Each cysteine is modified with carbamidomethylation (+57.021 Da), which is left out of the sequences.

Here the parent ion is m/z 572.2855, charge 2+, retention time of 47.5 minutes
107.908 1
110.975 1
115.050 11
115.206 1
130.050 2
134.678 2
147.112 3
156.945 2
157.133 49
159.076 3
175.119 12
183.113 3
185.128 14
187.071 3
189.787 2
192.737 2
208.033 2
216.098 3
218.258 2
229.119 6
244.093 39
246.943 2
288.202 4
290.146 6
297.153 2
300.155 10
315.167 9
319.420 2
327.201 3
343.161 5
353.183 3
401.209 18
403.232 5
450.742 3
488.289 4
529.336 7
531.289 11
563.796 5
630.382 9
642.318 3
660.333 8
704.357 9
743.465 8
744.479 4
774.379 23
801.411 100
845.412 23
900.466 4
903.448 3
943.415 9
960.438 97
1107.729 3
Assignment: GGEVPSEAELR, probability 99%
Mods: none; Formula: C47H78N14O19; Precursor error: -0.3 ppm; Share of listed intensity explained: 38%; Source protein: Bacterial proteasome activator (FEAC_21080, A0A0D8FSK4); Protein positions: 100-110; Measured neutral mass: 1142.556 Da; Order not fixed by the main ion series: S6-E9
Peak labels: b2 115.050, y1 175.119, a3 216.098, b3 244.093, y2 288.202, a4 315.167, b4 343.161, y7++ 401.209, y8++ 450.742, y6 704.357, y7 801.411
Apparently also in the isolation window: AIDANEQLDR, charge 2, m/z 572.78; its peaks: b2 185.128, y2 290.146, b3 300.155, y3 403.232, y4 531.289, y5 660.333, y7 845.412, y8 960.438

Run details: The sample analysed here came from Ferrimicrobium acidiphilum DSM 19497. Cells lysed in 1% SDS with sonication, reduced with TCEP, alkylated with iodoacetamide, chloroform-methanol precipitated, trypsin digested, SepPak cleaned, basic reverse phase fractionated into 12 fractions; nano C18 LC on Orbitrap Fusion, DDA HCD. Proteins were cut into peptides with trypsin. Fragment spectra were generated by HCD and measured on Orbitrap Fusion.